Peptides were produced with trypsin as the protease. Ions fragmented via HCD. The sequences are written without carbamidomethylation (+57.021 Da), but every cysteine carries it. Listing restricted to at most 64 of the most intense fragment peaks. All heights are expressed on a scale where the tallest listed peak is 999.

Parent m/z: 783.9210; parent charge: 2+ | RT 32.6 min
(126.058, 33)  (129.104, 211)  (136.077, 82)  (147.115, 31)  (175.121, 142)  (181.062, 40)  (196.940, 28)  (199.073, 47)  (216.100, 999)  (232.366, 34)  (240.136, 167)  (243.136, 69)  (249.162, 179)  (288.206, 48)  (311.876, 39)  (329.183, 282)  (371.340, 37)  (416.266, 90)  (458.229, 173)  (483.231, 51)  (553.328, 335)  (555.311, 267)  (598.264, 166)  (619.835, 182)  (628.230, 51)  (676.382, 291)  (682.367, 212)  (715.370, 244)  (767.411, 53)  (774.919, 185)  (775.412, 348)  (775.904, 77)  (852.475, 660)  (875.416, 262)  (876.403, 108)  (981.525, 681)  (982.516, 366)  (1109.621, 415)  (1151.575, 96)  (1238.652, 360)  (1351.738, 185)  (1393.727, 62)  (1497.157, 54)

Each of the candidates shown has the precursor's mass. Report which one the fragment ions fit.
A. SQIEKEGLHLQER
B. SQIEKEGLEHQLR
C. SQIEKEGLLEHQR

B (SQIEKEGLEHQLR). How many b and y ions does each candidate match? 14 for A, 18 for B and 14 for C.

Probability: 0.99
Peak assignments: 175.12 is y1, 199.07 is b2-17, 216.10 is b2, 243.14 is internal IE, 288.21 is y2, 329.18 is b3, 416.27 is y3, 458.23 is b4, 553.33 is y4, 555.31 is y9(2+), 619.84 is y10(2+), 676.38 is y11(2+), 682.37 is y5, 715.37 is b6, 774.92 is precursor-18(2+), 775.41 is precursor-17(2+), 852.48 is y7, 981.53 is y8, 1109.62 is y9, 1151.58 is b10, 1238.65 is y10, 1351.74 is y11